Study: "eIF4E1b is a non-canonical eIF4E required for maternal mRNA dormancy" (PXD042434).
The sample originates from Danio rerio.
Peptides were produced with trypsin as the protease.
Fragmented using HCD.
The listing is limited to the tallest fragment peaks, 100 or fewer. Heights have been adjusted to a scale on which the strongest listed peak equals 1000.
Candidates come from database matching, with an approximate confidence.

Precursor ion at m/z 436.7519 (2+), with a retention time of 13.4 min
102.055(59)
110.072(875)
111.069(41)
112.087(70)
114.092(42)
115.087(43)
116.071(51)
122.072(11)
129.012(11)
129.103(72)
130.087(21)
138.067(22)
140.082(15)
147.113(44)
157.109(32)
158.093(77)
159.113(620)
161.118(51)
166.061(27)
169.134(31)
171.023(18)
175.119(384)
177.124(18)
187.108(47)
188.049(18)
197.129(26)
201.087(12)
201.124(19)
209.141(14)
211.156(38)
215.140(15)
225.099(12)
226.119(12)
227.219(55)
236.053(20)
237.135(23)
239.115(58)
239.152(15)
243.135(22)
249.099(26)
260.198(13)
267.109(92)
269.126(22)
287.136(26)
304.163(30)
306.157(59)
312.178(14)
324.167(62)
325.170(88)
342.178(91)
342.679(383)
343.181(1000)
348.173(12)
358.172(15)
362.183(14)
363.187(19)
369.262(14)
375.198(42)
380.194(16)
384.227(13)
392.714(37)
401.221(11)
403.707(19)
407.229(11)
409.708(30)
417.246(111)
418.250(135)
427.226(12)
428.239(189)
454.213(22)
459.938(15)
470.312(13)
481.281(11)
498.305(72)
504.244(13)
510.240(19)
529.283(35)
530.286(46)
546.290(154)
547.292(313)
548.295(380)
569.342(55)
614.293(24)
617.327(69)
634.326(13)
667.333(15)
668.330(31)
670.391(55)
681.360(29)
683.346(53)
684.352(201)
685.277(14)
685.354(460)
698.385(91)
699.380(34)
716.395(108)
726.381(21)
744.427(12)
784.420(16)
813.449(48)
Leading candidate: RVLEAER [0.99]
Backbone bonds with an ion: 6 of 6 | Protein: S phase cyclin A-associated protein in the endoplasmic reticulum isoform X1 (scaper, A0A8M2BAB5) | Location: 747-753 | Order taken from the database: none
Annotation:
175.119: y1
428.239: parent-NH3++
716.395: y6
698.385: b6
158.093: y1-NH3
498.305: b4
112.087: imm R-NH3
617.327: y5
102.055: imm E
569.342: b5
670.391: a6
375.198: y3
157.109: y1-H2O
304.163: y2
681.360: b6-NH3
287.136: y2-NH3
358.172: y3-NH3
239.152: b2-NH3
369.262: b3
504.244: y4
470.312: a4
481.281: b4-NH3
Likely also present: SVHELER, charge 2, m/z 435.23; its peaks: b2 187.108, b3 324.167, y3 417.246, y4 546.290, y5 683.346